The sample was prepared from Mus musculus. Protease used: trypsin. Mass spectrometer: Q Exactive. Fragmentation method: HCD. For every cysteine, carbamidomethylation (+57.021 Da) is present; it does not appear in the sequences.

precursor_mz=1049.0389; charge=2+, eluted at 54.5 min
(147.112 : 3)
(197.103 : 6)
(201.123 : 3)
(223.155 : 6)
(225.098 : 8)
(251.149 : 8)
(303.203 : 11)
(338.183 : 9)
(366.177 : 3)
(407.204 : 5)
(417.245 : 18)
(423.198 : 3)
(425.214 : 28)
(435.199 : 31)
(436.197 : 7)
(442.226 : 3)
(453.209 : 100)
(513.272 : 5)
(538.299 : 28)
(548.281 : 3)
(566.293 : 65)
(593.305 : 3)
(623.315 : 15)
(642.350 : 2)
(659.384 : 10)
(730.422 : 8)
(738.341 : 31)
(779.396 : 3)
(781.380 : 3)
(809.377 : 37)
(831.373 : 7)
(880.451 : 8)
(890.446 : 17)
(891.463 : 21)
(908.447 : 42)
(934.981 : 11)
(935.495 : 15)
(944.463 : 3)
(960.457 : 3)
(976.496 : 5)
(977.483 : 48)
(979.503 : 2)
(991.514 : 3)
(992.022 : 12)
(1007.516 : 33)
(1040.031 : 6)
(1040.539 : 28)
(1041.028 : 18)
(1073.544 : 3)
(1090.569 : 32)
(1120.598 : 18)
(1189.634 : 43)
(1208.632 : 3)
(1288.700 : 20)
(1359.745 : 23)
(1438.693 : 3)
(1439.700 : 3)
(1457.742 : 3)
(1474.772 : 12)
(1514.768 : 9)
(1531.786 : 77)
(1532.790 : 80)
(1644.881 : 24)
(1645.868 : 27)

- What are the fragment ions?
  [(147.112, "y1 +K"), (303.203, "y3 +GV"), (417.245, "y4 +N"), (659.384, "y5 +K[GG]"), (730.422, "y6 +A"), (890.446, "y7 +C"), (977.483, "y8 +S"), (1090.569, "y9 +I"), (1189.634, "y10 +V"), (1288.700, "y11 +V"), (1359.745, "y12 +A"), (1474.772, "y13 +D"), (1531.786, "y14 +G"), (1644.881, "y15 +I"), (891.463, "y16++ +H"), (934.981, "y17++ +S"), (453.209, "b4"), (566.293, "b5 +I"), (623.315, "b6 +G"), (738.341, "b7 +D"), (809.377, "b8 +A"), (908.447, "b9 +V"), (1007.516, "b10 +V"), (1120.598, "b11 +I"), (1438.693, "b14 +SCA"), (642.350, "y5-NH3"), (960.457, "y8-NH3"), (1073.544, "y9-NH3"), (1457.742, "y13-NH3"), (1514.768, "y14-NH3"), (435.199, "b4-H2O"), (548.281, "b5-H2O"), (201.123, "a2"), (425.214, "a4"), (538.299, "a5"), (781.380, "a8"), (880.451, "a9"), (1040.031, "prec-H2O++"), (1040.539, "prec-NH3++"), (197.103, "int(SH-CO)"), (223.155, "int(HI-CO)"), (225.098, "int(SH)"), (251.149, "int(HI)"), (338.183, "int(LSH)"), (423.198, "int(HIGD)"), (1439.700, "b14 iso1"), (1532.790, "y14 iso1")]

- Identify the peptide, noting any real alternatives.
  DLSHIGDAVVISCAK[GG]NGVK (almost certain)

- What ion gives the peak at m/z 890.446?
  The signal at m/z 890.446 corresponds to y7, namely the last 7 residues (CAKNGVK), charge 1+.

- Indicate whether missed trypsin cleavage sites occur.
  No, none.